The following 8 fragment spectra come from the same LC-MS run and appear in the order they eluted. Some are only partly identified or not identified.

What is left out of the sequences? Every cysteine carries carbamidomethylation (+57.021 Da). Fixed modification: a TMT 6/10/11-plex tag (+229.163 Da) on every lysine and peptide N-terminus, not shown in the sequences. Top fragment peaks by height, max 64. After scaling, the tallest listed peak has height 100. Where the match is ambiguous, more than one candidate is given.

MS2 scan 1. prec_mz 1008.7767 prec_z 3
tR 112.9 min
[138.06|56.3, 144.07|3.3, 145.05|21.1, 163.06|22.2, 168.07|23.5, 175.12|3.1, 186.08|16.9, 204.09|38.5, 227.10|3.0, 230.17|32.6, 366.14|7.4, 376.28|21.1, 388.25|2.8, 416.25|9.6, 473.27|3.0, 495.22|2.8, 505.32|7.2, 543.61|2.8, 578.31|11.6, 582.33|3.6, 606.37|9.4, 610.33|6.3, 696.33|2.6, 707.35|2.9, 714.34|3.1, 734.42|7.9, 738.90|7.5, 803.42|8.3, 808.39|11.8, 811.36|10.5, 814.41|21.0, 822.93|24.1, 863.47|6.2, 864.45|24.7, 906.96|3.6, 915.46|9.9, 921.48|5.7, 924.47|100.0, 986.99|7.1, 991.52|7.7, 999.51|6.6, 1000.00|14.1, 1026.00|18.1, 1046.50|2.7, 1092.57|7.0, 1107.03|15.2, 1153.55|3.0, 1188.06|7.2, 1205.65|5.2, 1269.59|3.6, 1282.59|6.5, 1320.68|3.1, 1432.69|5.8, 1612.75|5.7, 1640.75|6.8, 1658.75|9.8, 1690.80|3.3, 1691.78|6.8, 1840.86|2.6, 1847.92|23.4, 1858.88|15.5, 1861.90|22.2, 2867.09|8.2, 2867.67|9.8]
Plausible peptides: {"WGHN[Glycan:HexNAc2Hex6]ITEFQQR isolated at M+1": "90%"}
Modified residues: an N-glycan of composition HexNAc2Hex6 on N4
Formula: C123[13C]4H196N23[15N]O60
Cleavages seen: 8 of 10
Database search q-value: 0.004
From protein: ERO1-like protein alpha (ERO1A, Q96HE7)
Ions assigned: 175.12 -> y1, 578.31 -> y4, 707.35 -> y5, 808.39 -> y6, 921.48 -> y7, 416.25 -> b1, 473.27 -> b2, 610.33 -> b3, 388.25 -> a1, 582.33 -> a3, 138.06 -> ox HexNAc fragment, 144.07 -> ox HexNAc fragment, 168.07 -> ox HexNAc-2H2O, 186.08 -> ox HexNAc-H2O, 204.09 -> ox HexNAc, 366.14 -> ox HexHexNAc, 822.93 -> Y0²⁺, 924.47 -> Y1²⁺, 1026.00 -> Y2²⁺, 1107.03 -> Y3²⁺, 1188.06 -> Y4²⁺, 1847.92 -> Y1, 230.17 -> intact tag

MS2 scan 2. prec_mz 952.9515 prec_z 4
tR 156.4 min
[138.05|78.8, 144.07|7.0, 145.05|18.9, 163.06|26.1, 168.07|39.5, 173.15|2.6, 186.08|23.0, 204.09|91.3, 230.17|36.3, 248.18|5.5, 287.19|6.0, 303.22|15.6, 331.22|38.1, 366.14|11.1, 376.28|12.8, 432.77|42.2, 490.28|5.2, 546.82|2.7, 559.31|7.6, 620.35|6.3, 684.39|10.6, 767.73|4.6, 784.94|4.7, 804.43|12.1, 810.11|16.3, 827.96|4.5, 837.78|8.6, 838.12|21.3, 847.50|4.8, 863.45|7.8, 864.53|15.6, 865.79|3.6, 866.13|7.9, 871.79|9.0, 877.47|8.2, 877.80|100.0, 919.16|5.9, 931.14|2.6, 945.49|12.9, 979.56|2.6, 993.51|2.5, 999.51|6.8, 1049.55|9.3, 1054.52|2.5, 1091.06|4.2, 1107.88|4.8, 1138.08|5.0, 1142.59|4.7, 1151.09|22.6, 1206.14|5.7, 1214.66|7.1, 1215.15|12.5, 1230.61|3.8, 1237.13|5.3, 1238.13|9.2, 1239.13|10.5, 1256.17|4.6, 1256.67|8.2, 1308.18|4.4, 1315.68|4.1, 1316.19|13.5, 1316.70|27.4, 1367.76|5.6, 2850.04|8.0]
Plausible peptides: {"TPMTN[Glycan:HexNAc2Hex6]SSIQFLDNAFRK isolated at M+2": "90%"}
Modified residues: an N-glycan of composition HexNAc2Hex6 on N5
Formula: C154[13C]8H262N28[15N]2O71S
Cleavages seen: 9 of 16
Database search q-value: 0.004
From protein: N-acetylglucosamine-6-sulfatase (GNS, P15586)
Ions assigned: 376.28 -> y1, 864.53 -> y5, 432.77 -> y5²⁺, 979.56 -> y6, 490.28 -> y6²⁺, 546.82 -> y7²⁺, 620.35 -> y8²⁺, 1367.76 -> y9, 684.39 -> y9²⁺, 827.96 -> y12²⁺, 1049.55 -> y16²⁺, 331.22 -> b1, 559.31 -> b3, 847.50 -> y5-NH3, 303.22 -> a1, 138.05 -> ox HexNAc fragment, 144.07 -> ox HexNAc fragment, 168.07 -> ox HexNAc-2H2O, 186.08 -> ox HexNAc-H2O, 204.09 -> ox HexNAc, 366.14 -> ox HexHexNAc, 810.11 -> Y0³⁺, 877.80 -> Y1³⁺, 945.49 -> Y2³⁺, 999.51 -> Y3³⁺, 1214.66 -> Y0²⁺, 1316.19 -> Y1²⁺, 230.17 -> intact tag, 1215.15 -> Y0²⁺+i, 1316.70 -> Y1²⁺+i

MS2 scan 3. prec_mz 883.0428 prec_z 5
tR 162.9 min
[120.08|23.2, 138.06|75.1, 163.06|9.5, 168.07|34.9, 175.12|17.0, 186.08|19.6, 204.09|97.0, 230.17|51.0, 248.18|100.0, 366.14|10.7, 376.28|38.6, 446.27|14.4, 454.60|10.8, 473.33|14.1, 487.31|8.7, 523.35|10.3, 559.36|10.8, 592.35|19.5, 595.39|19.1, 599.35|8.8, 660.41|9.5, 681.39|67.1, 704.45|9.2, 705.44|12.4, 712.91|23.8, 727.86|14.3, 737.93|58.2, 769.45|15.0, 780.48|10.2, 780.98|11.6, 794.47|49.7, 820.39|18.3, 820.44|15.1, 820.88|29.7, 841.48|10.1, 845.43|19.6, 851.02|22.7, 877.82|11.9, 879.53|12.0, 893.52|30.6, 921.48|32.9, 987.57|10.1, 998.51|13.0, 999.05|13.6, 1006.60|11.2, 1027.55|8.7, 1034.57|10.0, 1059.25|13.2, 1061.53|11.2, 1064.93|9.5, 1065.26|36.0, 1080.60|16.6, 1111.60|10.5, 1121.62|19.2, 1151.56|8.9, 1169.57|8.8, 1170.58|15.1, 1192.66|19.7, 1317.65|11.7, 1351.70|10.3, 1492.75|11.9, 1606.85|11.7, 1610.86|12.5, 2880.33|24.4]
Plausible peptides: no peptide assigned

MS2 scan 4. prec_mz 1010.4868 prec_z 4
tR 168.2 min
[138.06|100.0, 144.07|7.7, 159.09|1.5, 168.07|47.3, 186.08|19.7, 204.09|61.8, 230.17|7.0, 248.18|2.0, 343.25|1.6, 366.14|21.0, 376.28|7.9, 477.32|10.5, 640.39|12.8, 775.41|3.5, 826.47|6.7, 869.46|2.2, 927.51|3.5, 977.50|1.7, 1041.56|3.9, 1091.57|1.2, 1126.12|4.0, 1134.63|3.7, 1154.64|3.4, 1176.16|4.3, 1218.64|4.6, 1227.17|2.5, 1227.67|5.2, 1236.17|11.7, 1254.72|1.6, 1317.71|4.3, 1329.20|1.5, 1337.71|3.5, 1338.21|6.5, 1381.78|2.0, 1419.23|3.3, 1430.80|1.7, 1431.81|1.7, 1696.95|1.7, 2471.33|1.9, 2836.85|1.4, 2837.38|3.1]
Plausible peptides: {"LNDTTLQVLNTWYTK carrying about 1769 Da of N-glycan of unsettled composition, taking the precursor as the M+2 isotope peak": "90%"}
Ions assigned: 376.28 -> y1, 477.32 -> y2, 640.39 -> y3, 826.47 -> y4, 927.51 -> y5, 1041.56 -> y6, 1154.64 -> y7, 1381.78 -> y9, 1696.95 -> y12, 343.25 -> b1, 138.06 -> ox HexNAc fragment, 144.07 -> ox HexNAc fragment, 168.07 -> ox HexNAc-2H2O, 186.08 -> ox HexNAc-H2O, 204.09 -> ox HexNAc, 366.14 -> ox HexHexNAc, 1134.63 -> Y0²⁺, 1236.17 -> Y1²⁺, 1337.71 -> Y2²⁺, 2471.33 -> Y1, 159.09 -> W immonium, 230.17 -> intact tag, 1338.21 -> Y2²⁺+i

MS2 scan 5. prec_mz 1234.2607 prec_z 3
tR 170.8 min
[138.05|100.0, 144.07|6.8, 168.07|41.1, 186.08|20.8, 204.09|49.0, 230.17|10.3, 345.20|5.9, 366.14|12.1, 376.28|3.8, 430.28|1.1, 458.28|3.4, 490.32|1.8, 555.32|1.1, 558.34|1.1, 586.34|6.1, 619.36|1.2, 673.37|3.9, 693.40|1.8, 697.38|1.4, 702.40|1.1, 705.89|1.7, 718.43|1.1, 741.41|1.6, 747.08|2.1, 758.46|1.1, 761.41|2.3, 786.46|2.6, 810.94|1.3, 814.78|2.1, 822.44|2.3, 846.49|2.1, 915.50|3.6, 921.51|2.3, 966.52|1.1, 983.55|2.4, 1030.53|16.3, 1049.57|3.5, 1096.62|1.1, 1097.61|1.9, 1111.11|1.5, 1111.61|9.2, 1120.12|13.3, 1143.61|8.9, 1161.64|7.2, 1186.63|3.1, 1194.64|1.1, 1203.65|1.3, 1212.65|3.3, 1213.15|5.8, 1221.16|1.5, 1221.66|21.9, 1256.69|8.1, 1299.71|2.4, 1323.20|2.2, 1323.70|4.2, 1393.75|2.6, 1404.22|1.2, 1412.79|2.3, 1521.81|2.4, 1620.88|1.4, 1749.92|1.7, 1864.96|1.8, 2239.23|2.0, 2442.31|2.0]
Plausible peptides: {"DLQSLEDILHQVEN[Glycan:HexNAc4Hex4]K isolated at M+1": "90%"}
Modified residues: an N-glycan of composition HexNAc4Hex4 on N14
Formula: C148[13C]8H257N27[15N]2O72
Cleavages seen: 14 of 14
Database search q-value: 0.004
From protein: Fibrinogen gamma chain (FGG, P02679)
Ions assigned: 376.28 -> y1, 490.32 -> y2, 619.36 -> y3, 718.43 -> y4, 846.49 -> y5, 983.55 -> y6, 1096.62 -> y7, 345.20 -> b1, 458.28 -> b2, 586.34 -> b3, 673.37 -> b4, 786.46 -> b5, 915.50 -> b6, 1030.53 -> b7, 1143.61 -> b8, 1256.69 -> b9, 1393.75 -> b10, 697.38 -> b10²⁺, 1521.81 -> b11, 761.41 -> b11²⁺, 1620.88 -> b12, 810.94 -> b12²⁺, 1749.92 -> b13, 966.52 -> y6-NH3, 430.28 -> a2, 558.34 -> a3, 758.46 -> a5, 138.05 -> ox HexNAc fragment, 144.07 -> ox HexNAc fragment, 168.07 -> ox HexNAc-2H2O, 186.08 -> ox HexNAc-H2O, 204.09 -> ox HexNAc, 366.14 -> ox HexHexNAc, 747.08 -> Y0³⁺, 814.78 -> Y1³⁺, 1120.12 -> Y0²⁺, 1221.66 -> Y1²⁺, 1323.20 -> Y2²⁺, 1404.22 -> Y3²⁺, 2239.23 -> Y0, 2442.31 -> Y1, 230.17 -> intact tag, 1323.70 -> Y2²⁺+i

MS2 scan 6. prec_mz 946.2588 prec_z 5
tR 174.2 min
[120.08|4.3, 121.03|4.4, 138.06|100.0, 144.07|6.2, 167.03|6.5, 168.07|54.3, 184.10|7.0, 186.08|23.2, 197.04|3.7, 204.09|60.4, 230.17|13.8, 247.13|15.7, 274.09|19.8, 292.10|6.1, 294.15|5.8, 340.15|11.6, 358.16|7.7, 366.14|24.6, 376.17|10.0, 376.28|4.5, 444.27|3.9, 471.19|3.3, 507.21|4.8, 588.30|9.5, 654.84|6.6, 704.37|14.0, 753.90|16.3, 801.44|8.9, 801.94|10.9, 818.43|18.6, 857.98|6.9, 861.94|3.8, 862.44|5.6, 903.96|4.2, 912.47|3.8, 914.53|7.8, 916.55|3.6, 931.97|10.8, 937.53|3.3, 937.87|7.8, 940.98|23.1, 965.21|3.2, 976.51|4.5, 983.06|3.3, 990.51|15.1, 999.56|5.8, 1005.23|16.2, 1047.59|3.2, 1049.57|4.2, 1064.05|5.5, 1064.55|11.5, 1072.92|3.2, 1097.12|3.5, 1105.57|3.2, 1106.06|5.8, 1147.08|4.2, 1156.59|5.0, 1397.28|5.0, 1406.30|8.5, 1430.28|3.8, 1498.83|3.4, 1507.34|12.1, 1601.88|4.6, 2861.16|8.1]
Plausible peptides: {"VDKDLQSLEDILHQVENK with an N-glycan of about 1915 Da, composition not settled, taking the precursor as the M+2 isotope peak": "90%"}
Ions assigned: 376.28 -> y1, 444.27 -> b2, 916.55 -> b4, 1601.88 -> b10, 801.44 -> b10²⁺, 857.98 -> b11²⁺, 914.53 -> b12²⁺, 983.06 -> b13²⁺, 138.06 -> ox HexNAc fragment, 144.07 -> ox HexNAc fragment, 168.07 -> ox HexNAc-2H2O, 186.08 -> ox HexNAc-H2O, 204.09 -> ox HexNAc, 366.14 -> ox HexHexNAc, 937.53 -> Y0³⁺, 1005.23 -> Y1³⁺, 1072.92 -> Y2³⁺, 1507.34 -> Y1²⁺, 340.15 -> LED-H2O internal, 358.16 -> LED internal, 230.17 -> intact tag, 801.94 -> b10²⁺+i, 937.87 -> Y0³⁺+i

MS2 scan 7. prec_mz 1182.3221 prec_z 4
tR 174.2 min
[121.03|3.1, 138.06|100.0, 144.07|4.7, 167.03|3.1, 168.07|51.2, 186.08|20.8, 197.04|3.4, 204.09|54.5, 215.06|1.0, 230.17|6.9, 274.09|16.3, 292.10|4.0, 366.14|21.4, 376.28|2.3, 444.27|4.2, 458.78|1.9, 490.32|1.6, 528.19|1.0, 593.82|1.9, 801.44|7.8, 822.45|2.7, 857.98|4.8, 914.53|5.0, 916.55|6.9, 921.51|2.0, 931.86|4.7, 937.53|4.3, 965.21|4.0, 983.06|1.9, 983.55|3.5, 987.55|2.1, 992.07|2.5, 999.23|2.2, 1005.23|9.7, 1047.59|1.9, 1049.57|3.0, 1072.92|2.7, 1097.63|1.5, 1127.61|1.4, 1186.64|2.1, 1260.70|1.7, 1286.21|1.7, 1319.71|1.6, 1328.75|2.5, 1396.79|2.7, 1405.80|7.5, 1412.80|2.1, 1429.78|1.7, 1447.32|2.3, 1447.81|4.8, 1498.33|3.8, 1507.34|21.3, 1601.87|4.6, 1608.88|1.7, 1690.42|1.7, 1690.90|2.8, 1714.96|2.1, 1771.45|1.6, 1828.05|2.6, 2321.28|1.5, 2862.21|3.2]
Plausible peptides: {"VDKDLQSLEDILHQVEN[Glycan:HexNAc4Hex5NeuAc1]K isolated at M+2": "90%"}
Modified residues: an N-glycan of composition HexNAc4Hex5NeuAc1 on N17
Formula: C188[13C]12H330N33[15N]3O92
Cleavages seen: 8 of 17
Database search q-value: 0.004
From protein: Fibrinogen gamma chain (FGG, P02679)
Ions assigned: 376.28 -> y1, 490.32 -> y2, 983.55 -> y6, 444.27 -> b2, 916.55 -> b4, 458.78 -> b4²⁺, 1601.87 -> b10, 801.44 -> b10²⁺, 1714.96 -> b11, 857.98 -> b11²⁺, 1828.05 -> b12, 914.53 -> b12²⁺, 983.06 -> b13²⁺, 2321.28 -> b16, 138.06 -> ox HexNAc fragment, 144.07 -> ox HexNAc fragment, 168.07 -> ox HexNAc-2H2O, 186.08 -> ox HexNAc-H2O, 204.09 -> ox HexNAc, 274.09 -> ox NeuAc-H2O, 292.10 -> ox NeuAc, 366.14 -> ox HexHexNAc, 528.19 -> ox Hex2HexNAc, 937.53 -> Y0³⁺, 1005.23 -> Y1³⁺, 1072.92 -> Y2³⁺, 1405.80 -> Y0²⁺, 1507.34 -> Y1²⁺, 1608.88 -> Y2²⁺, 230.17 -> intact tag

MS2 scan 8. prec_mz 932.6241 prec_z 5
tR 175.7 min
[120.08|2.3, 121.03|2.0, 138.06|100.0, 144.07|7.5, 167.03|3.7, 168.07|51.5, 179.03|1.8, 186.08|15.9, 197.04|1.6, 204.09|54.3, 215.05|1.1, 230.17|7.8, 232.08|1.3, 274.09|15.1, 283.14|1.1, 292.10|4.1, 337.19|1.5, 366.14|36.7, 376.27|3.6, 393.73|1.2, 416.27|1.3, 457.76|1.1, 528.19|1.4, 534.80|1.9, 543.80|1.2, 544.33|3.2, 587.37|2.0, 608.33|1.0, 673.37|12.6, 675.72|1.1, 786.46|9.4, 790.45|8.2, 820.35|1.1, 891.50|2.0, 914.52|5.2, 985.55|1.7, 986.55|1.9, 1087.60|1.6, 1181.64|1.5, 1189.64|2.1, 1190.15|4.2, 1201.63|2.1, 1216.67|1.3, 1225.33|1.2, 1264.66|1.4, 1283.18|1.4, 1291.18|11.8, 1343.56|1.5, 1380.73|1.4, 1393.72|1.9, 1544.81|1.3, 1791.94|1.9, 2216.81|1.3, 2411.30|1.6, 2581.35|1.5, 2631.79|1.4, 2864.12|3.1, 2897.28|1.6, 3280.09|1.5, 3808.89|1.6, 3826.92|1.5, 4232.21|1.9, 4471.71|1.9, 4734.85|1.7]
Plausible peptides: {"SVQEIQATFFYFTPN[Glycan:HexNAc5Hex6NeuAc1]K isolated at M+2": "90%"}
Modified residues: an N-glycan of composition HexNAc5Hex6NeuAc1 on N15
Formula: C194[13C]8H312N28[15N]2O93
Cleavages seen: 9 of 15
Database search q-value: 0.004
Ions assigned: 376.27 -> y1, 587.37 -> y3, 1393.72 -> y9, 416.27 -> b2, 544.33 -> b3, 673.37 -> b4, 786.46 -> b5, 914.52 -> b6, 985.55 -> b7, 1380.73 -> b10, 1791.94 -> b13, 138.06 -> ox HexNAc fragment, 144.07 -> ox HexNAc fragment, 168.07 -> ox HexNAc-2H2O, 186.08 -> ox HexNAc-H2O, 204.09 -> ox HexNAc, 274.09 -> ox NeuAc-H2O, 292.10 -> ox NeuAc, 366.14 -> ox HexHexNAc, 528.19 -> ox Hex2HexNAc, 1189.64 -> Y0²⁺, 1291.18 -> Y1²⁺, 2581.35 -> Y1, 120.08 -> F immonium, 230.17 -> intact tag, 986.55 -> b7+i, 1190.15 -> Y0²⁺+i

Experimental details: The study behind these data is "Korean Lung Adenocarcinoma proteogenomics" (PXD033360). Sample: Homo sapiens. Sample details: material: lung tissue; clinical group: never-smoker lung adenocarcinoma without EGFR or ALK alteration; extract: tryptic peptides, high-pH reversed-phase fraction, global proteome; fraction: 15. Digested with trypsin. Tandem mass spectra were obtained on Q Exactive by means of HCD fragmentation.